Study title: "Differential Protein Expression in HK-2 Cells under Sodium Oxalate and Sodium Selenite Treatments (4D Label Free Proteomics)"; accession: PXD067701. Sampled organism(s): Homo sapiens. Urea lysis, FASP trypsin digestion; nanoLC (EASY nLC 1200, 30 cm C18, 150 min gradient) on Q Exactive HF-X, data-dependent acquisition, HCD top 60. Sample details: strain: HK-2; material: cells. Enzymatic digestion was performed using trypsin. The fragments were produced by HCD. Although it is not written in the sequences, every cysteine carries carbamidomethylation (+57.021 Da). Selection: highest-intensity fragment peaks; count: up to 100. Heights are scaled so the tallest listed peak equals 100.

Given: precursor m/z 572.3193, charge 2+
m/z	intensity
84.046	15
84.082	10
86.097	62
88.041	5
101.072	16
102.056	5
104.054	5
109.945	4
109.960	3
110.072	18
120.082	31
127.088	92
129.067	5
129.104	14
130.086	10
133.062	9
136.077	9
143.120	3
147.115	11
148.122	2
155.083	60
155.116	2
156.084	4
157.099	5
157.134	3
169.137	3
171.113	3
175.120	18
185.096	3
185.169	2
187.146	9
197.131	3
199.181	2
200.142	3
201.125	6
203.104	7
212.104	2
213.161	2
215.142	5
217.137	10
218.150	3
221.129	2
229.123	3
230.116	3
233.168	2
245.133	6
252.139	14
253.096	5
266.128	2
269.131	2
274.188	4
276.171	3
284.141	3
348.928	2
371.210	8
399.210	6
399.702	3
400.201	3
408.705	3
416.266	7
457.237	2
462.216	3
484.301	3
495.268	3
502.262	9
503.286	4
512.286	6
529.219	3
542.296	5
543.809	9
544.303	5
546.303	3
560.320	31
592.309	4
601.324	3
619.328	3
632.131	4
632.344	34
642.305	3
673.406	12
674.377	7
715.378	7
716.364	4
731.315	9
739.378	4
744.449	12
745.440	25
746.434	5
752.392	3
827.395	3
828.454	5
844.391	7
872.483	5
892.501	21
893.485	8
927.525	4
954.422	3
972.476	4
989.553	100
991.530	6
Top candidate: GPPFISEAAVR 99%
Intensity explained: 58%
Backbone bonds with an ion: 8 of 10
From protein: ER membrane protein complex subunit 6 (EMC6, Q9BV81)
Location: 10-20
Organism: Homo sapiens
Peptide ends: one end was not made by the enzyme
Order not shown by the fragments: S6-E7
Peak identities: 84.046 (immonium E-H2O), 86.097 (immonium L/I), 102.056 (immonium E), 120.082 (immonium F), 127.088 (a2), 143.120 (int AV-CO), 155.083 (b2), 171.113 (int AV), 175.120 (y1), 201.125 (int IS), 217.137 (int PF-CO), 245.133 (int PF), 252.139 (b3), 274.188 (y2), 371.210 (a4), 399.210 (b4), 416.266 (y4), 484.301 (a5), 495.268 (y9++), 512.286 (b5), 543.809 (y10++), 632.344 (y6), 745.440 (y7), 892.501 (y8), 989.553 (y9)